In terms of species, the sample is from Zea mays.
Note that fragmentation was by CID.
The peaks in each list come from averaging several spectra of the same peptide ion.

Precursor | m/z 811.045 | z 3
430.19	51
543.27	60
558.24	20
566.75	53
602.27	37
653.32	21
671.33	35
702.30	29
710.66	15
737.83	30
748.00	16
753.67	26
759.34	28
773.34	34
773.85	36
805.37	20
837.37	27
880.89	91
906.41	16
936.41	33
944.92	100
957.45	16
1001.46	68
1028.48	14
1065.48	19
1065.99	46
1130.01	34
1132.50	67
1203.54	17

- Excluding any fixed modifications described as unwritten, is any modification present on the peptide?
  No, none.

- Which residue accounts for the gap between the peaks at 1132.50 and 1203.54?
  The step is 71.04; alanine (A) has residue mass 71.04 and matches it.

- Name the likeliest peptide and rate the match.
  TAEQLQSQAAAEAPEESEEEKR (secure)

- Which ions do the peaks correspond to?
  b4 430.19
b5 543.27
y9-17^2 558.24
y9^2 566.75
y10^2 602.27
b6-18 653.32
b6 671.33
y12^2 702.30
y19^3 710.66
y13^2 737.83
y20^3 753.67
y14^2 773.34
y14^2 M+1 773.85
precursor-17^3 805.37
y15^2 837.37
y16^2 880.89
y7 906.41
y17-17^2 936.41
y17^2 944.92
b9 957.45
y18^2 1001.46
b10 1028.48
y19^2 1065.48
y19^2 M+1 1065.99
y20^2 1130.01
y9 1132.50
y10 1203.54